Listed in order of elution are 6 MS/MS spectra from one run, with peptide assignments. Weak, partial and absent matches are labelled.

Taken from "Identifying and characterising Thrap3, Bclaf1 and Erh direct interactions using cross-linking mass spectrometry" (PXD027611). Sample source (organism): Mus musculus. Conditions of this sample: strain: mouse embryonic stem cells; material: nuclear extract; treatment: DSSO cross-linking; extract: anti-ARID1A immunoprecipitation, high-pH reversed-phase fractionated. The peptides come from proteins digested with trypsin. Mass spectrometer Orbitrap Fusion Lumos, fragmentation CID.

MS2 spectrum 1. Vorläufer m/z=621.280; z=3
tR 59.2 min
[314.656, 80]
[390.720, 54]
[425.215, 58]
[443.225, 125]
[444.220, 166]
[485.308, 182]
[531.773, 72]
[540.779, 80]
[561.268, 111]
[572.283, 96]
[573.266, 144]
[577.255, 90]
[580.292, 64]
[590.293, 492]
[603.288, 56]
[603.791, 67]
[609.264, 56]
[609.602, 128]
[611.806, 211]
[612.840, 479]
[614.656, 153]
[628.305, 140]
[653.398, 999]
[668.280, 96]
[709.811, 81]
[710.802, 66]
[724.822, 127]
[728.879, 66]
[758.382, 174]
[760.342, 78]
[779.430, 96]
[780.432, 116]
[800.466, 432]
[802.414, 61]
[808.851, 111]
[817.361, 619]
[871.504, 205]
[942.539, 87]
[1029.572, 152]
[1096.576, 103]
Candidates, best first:
- VENALNNLDDNPSPGDR with a sodium ion in place of a proton (+21.982 Da) (unlocalised) [tentative, 40%]
Fragment annotation:
[314.656, 80] y6 2+
[390.720, 54] ?
[425.215, 58] ?
[443.225, 125] ?
[444.220, 166] y4
[485.308, 182] ?
[531.773, 72] ?
[540.779, 80] ?
[561.268, 111] ?
[572.283, 96] ?
[573.266, 144] ?
[577.255, 90] ?
[580.292, 64] ?
[590.293, 492] ?
[603.288, 56] ?
[603.791, 67] ?
[609.264, 56] ?
[609.602, 128] ?
[611.806, 211] ?
[612.840, 479] ?
[614.656, 153] ?
[628.305, 140] y6
[653.398, 999] ?
[668.280, 96] y12 2+
[709.811, 81] ?
[710.802, 66] ?
[724.822, 127] y13 2+
[728.879, 66] ?
[758.382, 174] ?
[760.342, 78] y14 2+
[779.430, 96] ?
[780.432, 116] ?
[800.466, 432] ?
[802.414, 61] ?
[808.851, 111] y15-NH3 2+
[817.361, 619] y15 2+
[871.504, 205] ?
[942.539, 87] ?
[1029.572, 152] ?
[1096.576, 103] ?

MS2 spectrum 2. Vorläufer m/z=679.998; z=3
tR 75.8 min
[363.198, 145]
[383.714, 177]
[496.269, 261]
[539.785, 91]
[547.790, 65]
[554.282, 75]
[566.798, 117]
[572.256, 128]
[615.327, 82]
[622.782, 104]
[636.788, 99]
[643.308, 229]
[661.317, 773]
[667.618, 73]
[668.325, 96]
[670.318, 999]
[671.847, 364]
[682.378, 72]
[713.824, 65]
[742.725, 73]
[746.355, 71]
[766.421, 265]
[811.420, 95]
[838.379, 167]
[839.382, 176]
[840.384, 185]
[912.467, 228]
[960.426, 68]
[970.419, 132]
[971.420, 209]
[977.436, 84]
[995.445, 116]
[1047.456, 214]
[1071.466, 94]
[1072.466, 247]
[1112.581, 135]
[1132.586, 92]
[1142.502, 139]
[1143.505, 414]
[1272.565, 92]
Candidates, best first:
- NPQMPQYTSPQPGSALS[-18.0106]PR [speculative, 20%]
- NPQMPQYTSPQPGS[-18.0106]ALSPR [speculative, 15%]
The peaks do not settle the modification site.
Fragment annotation under the best match:
[363.198, 145] ?
[383.714, 177] y8 2+
[496.269, 261] y10 2+
[539.785, 91] y11 2+
[547.790, 65] ?
[554.282, 75] ?
[566.798, 117] ?
[572.256, 128] ?
[615.327, 82] ?
[622.782, 104] ?
[636.788, 99] ?
[643.308, 229] ?
[661.317, 773] ?
[667.618, 73] ?
[668.325, 96] ?
[670.318, 999] ?
[671.847, 364] y13 2+
[682.378, 72] ?
[713.824, 65] ?
[742.725, 73] ?
[746.355, 71] ?
[766.421, 265] y8
[811.420, 95] ?
[838.379, 167] ?
[839.382, 176] ?
[840.384, 185] ?
[912.467, 228] ?
[960.426, 68] b8
[970.419, 132] ?
[971.420, 209] ?
[977.436, 84] ?
[995.445, 116] ?
[1047.456, 214] b9
[1071.466, 94] ?
[1072.466, 247] ?
[1112.581, 135] ?
[1132.586, 92] ?
[1142.502, 139] ?
[1143.505, 414] ?
[1272.565, 92] b11

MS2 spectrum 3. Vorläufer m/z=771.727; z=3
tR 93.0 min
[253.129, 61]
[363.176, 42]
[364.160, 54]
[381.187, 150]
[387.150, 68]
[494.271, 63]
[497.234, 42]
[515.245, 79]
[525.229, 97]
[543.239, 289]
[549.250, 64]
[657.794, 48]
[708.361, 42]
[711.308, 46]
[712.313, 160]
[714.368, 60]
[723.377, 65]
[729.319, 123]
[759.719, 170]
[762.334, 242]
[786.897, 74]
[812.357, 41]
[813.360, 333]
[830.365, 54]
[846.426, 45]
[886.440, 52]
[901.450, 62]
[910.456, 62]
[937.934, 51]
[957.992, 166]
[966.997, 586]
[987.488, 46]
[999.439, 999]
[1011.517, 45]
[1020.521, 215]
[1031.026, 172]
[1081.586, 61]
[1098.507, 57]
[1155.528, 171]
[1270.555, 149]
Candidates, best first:
- TATPAPSQTLISSATYTQIQPH [good, 90%]
Fragment annotation:
[253.129, 61] y2
[363.176, 42] y3-H2O
[364.160, 54] y3-NH3
[381.187, 150] y3
[387.150, 68] ?
[494.271, 63] y4
[497.234, 42] ?
[515.245, 79] ?
[525.229, 97] ?
[543.239, 289] ?
[549.250, 64] ?
[657.794, 48] ?
[708.361, 42] ?
[711.308, 46] ?
[712.313, 160] ?
[714.368, 60] y20 3+
[723.377, 65] y6
[729.319, 123] ?
[759.719, 170] ?
[762.334, 242] ?
[786.897, 74] ?
[812.357, 41] ?
[813.360, 333] ?
[830.365, 54] ?
[846.426, 45] ?
[886.440, 52] y7
[901.450, 62] ?
[910.456, 62] ?
[937.934, 51] ?
[957.992, 166] ?
[966.997, 586] ?
[987.488, 46] y8
[999.439, 999] ?
[1011.517, 45] y19-H2O 2+
[1020.521, 215] y19 2+
[1031.026, 172] ?
[1081.586, 61] b11
[1098.507, 57] ?
[1155.528, 171] ?
[1270.555, 149] ?

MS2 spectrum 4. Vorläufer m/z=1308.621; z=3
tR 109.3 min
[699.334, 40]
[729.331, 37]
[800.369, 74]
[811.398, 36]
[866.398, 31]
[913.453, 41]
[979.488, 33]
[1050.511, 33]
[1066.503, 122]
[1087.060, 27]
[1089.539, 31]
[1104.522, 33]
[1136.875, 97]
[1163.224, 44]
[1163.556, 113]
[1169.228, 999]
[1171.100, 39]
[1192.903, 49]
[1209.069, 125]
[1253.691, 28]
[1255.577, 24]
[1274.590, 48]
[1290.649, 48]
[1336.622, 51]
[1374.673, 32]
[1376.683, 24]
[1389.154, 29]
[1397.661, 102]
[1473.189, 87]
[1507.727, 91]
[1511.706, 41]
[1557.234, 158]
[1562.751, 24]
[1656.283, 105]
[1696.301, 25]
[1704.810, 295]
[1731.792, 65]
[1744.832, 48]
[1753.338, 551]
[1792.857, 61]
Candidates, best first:
- PSYAPPPTPAPATQMPSTPGFVGYNPYSHLAYNNYR [good, 90%]
Fragment annotation:
[699.334, 40] y11 2+
[729.331, 37] y5
[800.369, 74] y6
[811.398, 36] b8
[866.398, 31] y14 2+
[913.453, 41] y7
[979.488, 33] b10
[1050.511, 33] y8
[1066.503, 122] y18 2+
[1087.060, 27] ?
[1089.539, 31] ?
[1104.522, 33] ?
[1136.875, 97] ?
[1163.224, 44] ?
[1163.556, 113] ?
[1169.228, 999] ?
[1171.100, 39] ?
[1192.903, 49] y33 3+
[1209.069, 125] y21 2+
[1253.691, 28] ?
[1255.577, 24] ?
[1274.590, 48] y22 2+
[1290.649, 48] ?
[1336.622, 51] ?
[1374.673, 32] ?
[1376.683, 24] b14
[1389.154, 29] y24 2+
[1397.661, 102] y11
[1473.189, 87] y26 2+
[1507.727, 91] b15
[1511.706, 41] y12
[1557.234, 158] y28 2+
[1562.751, 24] b30 2+
[1656.283, 105] y30 2+
[1696.301, 25] y31-NH3 2+
[1704.810, 295] y31 2+
[1731.792, 65] y14
[1744.832, 48] y32-NH3 2+
[1753.338, 551] y32 2+
[1792.857, 61] b18

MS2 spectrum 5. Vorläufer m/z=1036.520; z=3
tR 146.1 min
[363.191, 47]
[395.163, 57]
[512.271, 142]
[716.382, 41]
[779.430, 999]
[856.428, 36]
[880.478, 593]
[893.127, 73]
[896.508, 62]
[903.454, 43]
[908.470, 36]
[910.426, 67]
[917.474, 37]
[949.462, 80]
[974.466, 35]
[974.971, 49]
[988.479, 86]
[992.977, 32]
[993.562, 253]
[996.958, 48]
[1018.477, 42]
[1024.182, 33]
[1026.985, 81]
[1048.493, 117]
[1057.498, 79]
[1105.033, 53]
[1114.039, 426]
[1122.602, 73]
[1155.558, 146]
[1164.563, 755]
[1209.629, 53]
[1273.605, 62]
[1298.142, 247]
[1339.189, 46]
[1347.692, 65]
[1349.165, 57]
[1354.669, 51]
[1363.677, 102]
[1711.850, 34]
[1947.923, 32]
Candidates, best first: not identified

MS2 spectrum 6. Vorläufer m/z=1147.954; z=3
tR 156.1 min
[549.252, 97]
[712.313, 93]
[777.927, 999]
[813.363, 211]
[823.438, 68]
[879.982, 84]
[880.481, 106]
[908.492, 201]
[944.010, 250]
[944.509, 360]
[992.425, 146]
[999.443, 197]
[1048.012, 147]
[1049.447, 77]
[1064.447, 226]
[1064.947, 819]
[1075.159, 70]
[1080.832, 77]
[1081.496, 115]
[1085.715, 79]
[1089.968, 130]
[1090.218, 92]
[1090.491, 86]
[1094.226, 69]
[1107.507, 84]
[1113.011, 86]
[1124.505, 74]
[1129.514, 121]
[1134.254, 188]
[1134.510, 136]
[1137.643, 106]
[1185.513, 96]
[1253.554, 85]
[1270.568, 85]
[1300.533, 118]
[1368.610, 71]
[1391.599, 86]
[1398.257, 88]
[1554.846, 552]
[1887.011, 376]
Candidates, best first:
- GAGGFPLPPLSPGGGAVAAALGAPPPPAGPGMLPSPALR with an M+1 precursor [tentative, 60%]
Fragment annotation:
[549.252, 97] ?
[712.313, 93] ?
[777.927, 999] y16 2+
[813.363, 211] ?
[823.438, 68] ?
[879.982, 84] ?
[880.481, 106] ?
[908.492, 201] ?
[944.010, 250] ?
[944.509, 360] ?
[992.425, 146] ?
[999.443, 197] ?
[1048.012, 147] ?
[1049.447, 77] ?
[1064.447, 226] ?
[1064.947, 819] ?
[1075.159, 70] ?
[1080.832, 77] ?
[1081.496, 115] ?
[1085.715, 79] ?
[1089.968, 130] ?
[1090.218, 92] ?
[1090.491, 86] ?
[1094.226, 69] ?
[1107.507, 84] ?
[1113.011, 86] ?
[1124.505, 74] ?
[1129.514, 121] ?
[1134.254, 188] ?
[1134.510, 136] ?
[1137.643, 106] ?
[1185.513, 96] ?
[1253.554, 85] ?
[1270.568, 85] ?
[1300.533, 118] ?
[1368.610, 71] ?
[1391.599, 86] ?
[1398.257, 88] ?
[1554.846, 552] y16
[1887.011, 376] b23